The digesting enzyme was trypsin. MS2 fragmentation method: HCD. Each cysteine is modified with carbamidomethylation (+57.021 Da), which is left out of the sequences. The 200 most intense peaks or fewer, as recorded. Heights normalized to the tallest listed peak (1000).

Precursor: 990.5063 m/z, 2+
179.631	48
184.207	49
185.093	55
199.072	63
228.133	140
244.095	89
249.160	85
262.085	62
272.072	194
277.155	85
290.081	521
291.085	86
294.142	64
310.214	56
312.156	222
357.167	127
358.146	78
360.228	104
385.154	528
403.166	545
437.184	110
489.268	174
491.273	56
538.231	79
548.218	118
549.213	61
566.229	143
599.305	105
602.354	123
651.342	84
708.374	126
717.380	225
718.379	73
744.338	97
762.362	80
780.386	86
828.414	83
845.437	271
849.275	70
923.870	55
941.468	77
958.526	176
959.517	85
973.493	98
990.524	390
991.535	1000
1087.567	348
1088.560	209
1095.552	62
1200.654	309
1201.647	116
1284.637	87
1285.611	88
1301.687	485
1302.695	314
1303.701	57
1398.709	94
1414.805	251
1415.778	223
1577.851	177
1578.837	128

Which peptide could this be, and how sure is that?
ECLYLTIELQDIENVK
Probability correct: 99%

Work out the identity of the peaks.
m/z 244.095: QD internal
m/z 249.160: LY-CO internal
m/z 262.085: a2
m/z 272.072: b2-H2O
m/z 277.155: LY internal
m/z 290.081: b2
m/z 291.085: b2 iso1
m/z 360.228: y3
m/z 385.154: b3-H2O
m/z 403.166: b3
m/z 437.184: CLY internal
m/z 489.268: y4
m/z 548.218: b4-H2O
m/z 566.229: b4
m/z 602.354: y5
m/z 717.380: y6
m/z 718.379: y6 iso1
m/z 762.362: b6-H2O
m/z 828.414: y7-NH3
m/z 845.437: y7
m/z 958.526: y8
m/z 1087.567: y9
m/z 1200.654: y10
m/z 1201.647: y10 iso1
m/z 1301.687: y11
m/z 1302.695: y11 iso1
m/z 1303.701: y11 iso2
m/z 1577.851: y13

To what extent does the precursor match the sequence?
Using the theoretical m/z of 990.5033, one obtains an error of +3.0 ppm.

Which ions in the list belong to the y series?
y3, y4, y5, y6, y7, y8, y9, y10, y11 and y13.

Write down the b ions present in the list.
b2, b3 and b4.